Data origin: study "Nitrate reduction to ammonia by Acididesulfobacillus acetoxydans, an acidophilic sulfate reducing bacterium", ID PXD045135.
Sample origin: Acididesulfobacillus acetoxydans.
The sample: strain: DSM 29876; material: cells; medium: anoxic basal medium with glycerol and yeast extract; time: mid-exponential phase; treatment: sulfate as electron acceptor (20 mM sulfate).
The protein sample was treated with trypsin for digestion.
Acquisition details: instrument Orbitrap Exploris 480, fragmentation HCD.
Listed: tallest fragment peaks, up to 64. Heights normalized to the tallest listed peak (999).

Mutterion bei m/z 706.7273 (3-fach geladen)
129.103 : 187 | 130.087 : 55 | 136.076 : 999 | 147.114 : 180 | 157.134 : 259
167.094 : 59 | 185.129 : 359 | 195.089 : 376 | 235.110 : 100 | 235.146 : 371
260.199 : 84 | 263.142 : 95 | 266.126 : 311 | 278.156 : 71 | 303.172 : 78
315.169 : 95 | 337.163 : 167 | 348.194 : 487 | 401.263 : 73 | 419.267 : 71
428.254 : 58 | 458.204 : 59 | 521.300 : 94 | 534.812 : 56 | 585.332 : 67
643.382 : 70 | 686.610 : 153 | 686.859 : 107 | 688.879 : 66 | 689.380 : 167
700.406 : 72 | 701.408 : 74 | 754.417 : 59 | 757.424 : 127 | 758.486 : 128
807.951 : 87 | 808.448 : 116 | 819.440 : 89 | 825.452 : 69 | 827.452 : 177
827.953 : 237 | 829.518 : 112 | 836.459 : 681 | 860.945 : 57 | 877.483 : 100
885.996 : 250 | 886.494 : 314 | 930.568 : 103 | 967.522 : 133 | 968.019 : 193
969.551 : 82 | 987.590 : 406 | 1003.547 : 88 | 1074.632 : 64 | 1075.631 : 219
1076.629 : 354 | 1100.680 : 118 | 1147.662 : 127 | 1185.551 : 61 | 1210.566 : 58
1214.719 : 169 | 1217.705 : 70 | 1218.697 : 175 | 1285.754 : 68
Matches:
  LAYVGTNNANLGTAGAKEILK, 99%
PTMs: none | Precursor mass error: +5.7 ppm | Intensity explained: 64% | From protein: Periplasmic binding protein domain (DEACI_1349, A0A8S0WXK9) | Taxon: Acididesulfobacillus acetoxydans
Matched peaks: 129.10 -> y1-H2O | 130.09 -> y1-NH3 | 136.08 -> imm. Y | 147.11 -> y1 | 157.13 -> a2 | 185.13 -> b2 | 235.11 -> internal-AY | 235.15 -> internal-YV-CO | 260.20 -> y2 | 263.14 -> internal-YV | 348.19 -> b3 | 643.38 -> y13^2 | 700.41 -> y14^2 | 757.42 -> y15^2 | 758.49 -> y7 | 807.95 -> y16^2 | 808.45 -> y16^2 iso1 | 827.45 -> y17-H2O^2 | 827.95 -> y17-NH3^2 | 829.52 -> y8 | 836.46 -> y17^2 | 877.48 -> y18-NH3^2 | 886.00 -> y18^2 | 886.49 -> y18^2 iso1 | 930.57 -> y9 | 967.52 -> y19^2 | 968.02 -> y19^2 iso1 | 987.59 -> y10 | 1100.68 -> y11 | 1214.72 -> y12 | 1285.75 -> y13